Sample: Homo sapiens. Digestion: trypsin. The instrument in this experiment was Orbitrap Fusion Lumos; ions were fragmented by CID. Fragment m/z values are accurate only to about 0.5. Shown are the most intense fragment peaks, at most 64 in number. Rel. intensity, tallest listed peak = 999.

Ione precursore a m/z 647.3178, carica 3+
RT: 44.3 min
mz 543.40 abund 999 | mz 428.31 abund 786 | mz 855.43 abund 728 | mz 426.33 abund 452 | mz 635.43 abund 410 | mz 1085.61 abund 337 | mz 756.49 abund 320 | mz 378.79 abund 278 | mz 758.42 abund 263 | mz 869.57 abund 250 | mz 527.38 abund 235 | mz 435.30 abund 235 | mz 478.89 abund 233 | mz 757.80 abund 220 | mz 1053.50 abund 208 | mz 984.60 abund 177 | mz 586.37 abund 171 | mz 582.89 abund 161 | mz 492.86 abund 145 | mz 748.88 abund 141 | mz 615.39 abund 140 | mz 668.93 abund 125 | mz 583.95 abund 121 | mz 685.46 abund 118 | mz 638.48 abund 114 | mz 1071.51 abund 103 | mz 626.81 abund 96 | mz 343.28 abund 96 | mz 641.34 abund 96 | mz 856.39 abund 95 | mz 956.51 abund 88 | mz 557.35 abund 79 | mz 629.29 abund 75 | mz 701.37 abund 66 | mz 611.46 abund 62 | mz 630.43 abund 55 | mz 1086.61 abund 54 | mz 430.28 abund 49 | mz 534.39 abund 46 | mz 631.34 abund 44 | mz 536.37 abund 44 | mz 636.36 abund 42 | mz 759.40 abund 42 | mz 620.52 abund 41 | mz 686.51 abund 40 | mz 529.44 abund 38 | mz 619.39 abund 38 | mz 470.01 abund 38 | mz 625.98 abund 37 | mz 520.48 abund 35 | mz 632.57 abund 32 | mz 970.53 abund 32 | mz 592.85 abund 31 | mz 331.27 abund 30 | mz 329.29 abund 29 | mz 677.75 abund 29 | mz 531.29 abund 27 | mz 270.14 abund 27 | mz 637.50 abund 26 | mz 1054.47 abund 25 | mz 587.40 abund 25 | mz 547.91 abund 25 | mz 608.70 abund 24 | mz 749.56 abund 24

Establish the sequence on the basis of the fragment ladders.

For the precursor at m/z 647.3178 in charge state 3+, the neutral mass is 1938.932 Da.

Start at 19.018 (water plus a proton) and follow the y series from the C-terminus:
y 329.29: +310.27 = a gap that fits F + Y, or M(+15.99) + Y (order open)
y 426.33: +97.04 = P
y 586.37: +160.04 = C(+57.02)
y 701.37: +115.00 = D
y 758.42: +57.05 = G
y 855.43: +97.01 = P
y 956.51: +101.08 = T
y 1071.51: +115.00 = D
From the last y ion to the intact peptide (MH+): 868.43 = an unread stretch

b series | from N-terminus | start H+ (1.007):
b1 331.27: +330.26 = T with the terminal +229.16
b3 557.35: +226.08 = a gap that fits E + P, or L/I + L/I (order open)
b4 685.46: +128.11 = Q
b5 756.49: +71.03 = A
b6 869.57: +113.08 = L/I
b7 984.60: +115.03 = D
b8 1085.61: +101.01 = T

Combined: [TMT6plex]-T<gap 226.08>QALDTPGDC[Carbamidomethyl]P<gap 310.27>. These steps give only the mass of each gap. L stands for leucine or isoleucine, which have the same mass.

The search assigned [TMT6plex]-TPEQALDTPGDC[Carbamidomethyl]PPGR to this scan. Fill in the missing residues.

- PE: calculated 226.095, observed 226.08
- PGR: calculated 310.175, observed 310.27
Calculated mass 1938.931 Da; observed 1938.932 Da.

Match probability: 0.99
Assigned peaks: [(329.29, "y3"), (426.33, "y4"), (586.37, "y5"), (701.37, "y6"), (758.42, "y7"), (855.43, "y8"), (956.51, "y9"), (478.89, "y9^2+"), (1071.51, "y10"), (536.37, "y10^2+"), (592.85, "y11^2+"), (331.27, "b1"), (557.35, "b3"), (685.46, "b4"), (343.28, "b4^2+"), (756.49, "b5"), (378.79, "b5^2+"), (869.57, "b6"), (435.30, "b6^2+"), (984.60, "b7"), (492.86, "b7^2+"), (1085.61, "b8"), (543.40, "b8^2+"), (620.52, "b10^2+"), (757.80, "b12^2+"), (1053.50, "y10-H2O"), (527.38, "y10-H2O^2+"), (619.39, "y12-H2O^2+"), (534.39, "b8-H2O^2+"), (582.89, "b9-H2O^2+"), (611.46, "b10-H2O^2+"), (668.93, "b11-H2O^2+"), (529.44, "a3"), (428.31, "b2 or y8^2+"), (641.34, "precursor-H2O^3+"), (587.40, "y5 M+1"), (686.51, "b4 M+1"), (759.40, "y7 M+1"), (856.39, "y8 M+1"), (1086.61, "b8 M+1")]